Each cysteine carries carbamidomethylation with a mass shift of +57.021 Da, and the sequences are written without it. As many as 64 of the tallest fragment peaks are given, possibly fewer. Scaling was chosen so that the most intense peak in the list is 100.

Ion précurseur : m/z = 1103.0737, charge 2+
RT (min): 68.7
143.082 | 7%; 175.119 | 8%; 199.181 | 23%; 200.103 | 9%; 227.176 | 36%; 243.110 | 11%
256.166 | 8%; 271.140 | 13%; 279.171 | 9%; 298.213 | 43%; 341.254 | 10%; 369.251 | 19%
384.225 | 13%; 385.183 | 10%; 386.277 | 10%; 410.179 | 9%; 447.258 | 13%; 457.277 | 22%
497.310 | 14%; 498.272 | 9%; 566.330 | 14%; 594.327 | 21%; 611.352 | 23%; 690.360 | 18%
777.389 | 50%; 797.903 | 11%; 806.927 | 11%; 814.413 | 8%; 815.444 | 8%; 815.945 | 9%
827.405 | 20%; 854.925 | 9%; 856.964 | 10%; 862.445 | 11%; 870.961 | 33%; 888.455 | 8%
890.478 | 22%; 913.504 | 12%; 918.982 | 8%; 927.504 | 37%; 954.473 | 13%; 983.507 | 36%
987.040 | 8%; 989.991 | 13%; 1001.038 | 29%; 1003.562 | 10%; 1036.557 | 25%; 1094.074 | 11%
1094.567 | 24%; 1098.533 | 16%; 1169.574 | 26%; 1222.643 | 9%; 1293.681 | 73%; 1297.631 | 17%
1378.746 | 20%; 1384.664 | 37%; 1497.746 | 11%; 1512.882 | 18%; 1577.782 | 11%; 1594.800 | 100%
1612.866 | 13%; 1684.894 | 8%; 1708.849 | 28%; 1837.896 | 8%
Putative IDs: {"LLAAQNPLSQADRPHQLFAD": "99%"}
Mods: none
Precursor mass error: -0.4 ppm
Matched intensity: 69%
Cleavages seen: 17 of 19
Protein: Splicing factor 3B subunit 4 (SF3B4, Q15427)
Protein positions: 194-213
Protein's organism: Homo sapiens
Measured neutral mass: 2204.133 Da
Matched peaks: 827.405 is y7 | 983.507 is y8 | 1098.533 is y9 | 1169.574 is y10 | 1297.631 is y11 | 1384.664 is y12 | 1497.746 is y13 | 1594.800 is y14 | 797.903 is y14²⁺ | 1708.849 is y15 | 854.925 is y15²⁺ | 954.473 is y17²⁺ | 989.991 is y18²⁺ | 227.176 is b2 | 298.213 is b3 | 369.251 is b4 | 497.310 is b5 | 611.352 is b6 | 1222.643 is b12 | 1378.746 is b13 | 1612.866 is b15 | 806.927 is b15²⁺ | 870.961 is b16²⁺ | 927.504 is b17²⁺ | 1001.038 is b18²⁺ | 1036.557 is b19²⁺ | 1577.782 is y14-NH3 | 594.327 is b6-NH3 | 862.445 is b16-NH3²⁺ | 199.181 is a2 | 341.254 is a4 | 1094.074 is p-H2O²⁺ | 1094.567 is p-NH3²⁺ | 143.082 is internal AA | 200.103 is internal AQ | 243.110 is internal QN | 256.166 is internal LAA | 271.140 is internal AAQ | 384.225 is internal LAAQ | 385.183 is internal AAQN

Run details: The origin of the sample is Homo sapiens. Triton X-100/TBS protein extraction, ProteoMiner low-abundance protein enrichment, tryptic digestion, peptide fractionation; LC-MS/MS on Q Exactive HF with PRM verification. Recorded for this sample: material: bladder tissue; method: LC-MS/MS, Q Exactive HF. The spectra were recorded with HCD fragmentation.